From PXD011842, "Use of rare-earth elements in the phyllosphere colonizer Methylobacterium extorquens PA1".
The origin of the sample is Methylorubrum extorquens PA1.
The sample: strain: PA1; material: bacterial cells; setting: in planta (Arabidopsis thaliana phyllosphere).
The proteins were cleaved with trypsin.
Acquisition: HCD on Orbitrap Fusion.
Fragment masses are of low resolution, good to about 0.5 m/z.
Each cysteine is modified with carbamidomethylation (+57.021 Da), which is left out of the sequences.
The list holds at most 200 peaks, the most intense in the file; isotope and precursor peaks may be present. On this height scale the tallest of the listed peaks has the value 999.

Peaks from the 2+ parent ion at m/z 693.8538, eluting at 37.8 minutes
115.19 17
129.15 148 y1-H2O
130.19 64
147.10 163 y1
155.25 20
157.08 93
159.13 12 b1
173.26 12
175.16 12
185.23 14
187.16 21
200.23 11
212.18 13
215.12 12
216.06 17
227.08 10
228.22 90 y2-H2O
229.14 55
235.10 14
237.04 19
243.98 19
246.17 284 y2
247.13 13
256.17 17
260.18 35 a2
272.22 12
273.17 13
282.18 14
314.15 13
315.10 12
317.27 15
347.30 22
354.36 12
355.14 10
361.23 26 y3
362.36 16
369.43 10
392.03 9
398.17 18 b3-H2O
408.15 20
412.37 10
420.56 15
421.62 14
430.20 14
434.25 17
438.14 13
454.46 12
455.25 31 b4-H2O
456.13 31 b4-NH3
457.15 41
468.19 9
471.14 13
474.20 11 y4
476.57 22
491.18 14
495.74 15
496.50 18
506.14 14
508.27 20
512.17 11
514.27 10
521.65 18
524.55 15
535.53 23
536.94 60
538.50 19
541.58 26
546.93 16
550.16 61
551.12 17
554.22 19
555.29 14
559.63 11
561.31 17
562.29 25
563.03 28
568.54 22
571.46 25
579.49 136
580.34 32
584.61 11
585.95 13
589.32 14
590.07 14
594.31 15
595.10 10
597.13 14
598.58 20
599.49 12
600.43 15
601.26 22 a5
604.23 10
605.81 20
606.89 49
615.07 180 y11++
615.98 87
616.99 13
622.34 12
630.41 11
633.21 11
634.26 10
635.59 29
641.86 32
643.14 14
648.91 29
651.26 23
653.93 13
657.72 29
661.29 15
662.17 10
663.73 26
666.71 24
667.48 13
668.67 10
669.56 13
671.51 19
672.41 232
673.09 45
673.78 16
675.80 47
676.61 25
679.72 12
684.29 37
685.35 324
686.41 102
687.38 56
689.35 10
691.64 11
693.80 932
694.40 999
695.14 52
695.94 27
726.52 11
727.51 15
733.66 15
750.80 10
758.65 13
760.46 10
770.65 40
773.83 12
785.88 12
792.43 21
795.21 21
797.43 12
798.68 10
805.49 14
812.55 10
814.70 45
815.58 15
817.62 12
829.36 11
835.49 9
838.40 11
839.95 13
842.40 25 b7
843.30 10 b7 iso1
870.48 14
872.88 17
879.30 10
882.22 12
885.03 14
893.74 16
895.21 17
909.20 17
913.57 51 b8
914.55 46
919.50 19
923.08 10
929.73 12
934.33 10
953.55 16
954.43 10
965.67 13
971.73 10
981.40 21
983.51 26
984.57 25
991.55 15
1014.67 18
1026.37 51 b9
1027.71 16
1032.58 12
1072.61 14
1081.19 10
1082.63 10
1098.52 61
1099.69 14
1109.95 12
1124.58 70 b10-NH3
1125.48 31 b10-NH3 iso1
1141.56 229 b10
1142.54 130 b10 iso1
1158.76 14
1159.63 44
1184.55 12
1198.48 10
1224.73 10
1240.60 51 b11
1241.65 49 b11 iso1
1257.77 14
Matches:
  (+43.01)-DEQGRVNALDVK | 0.55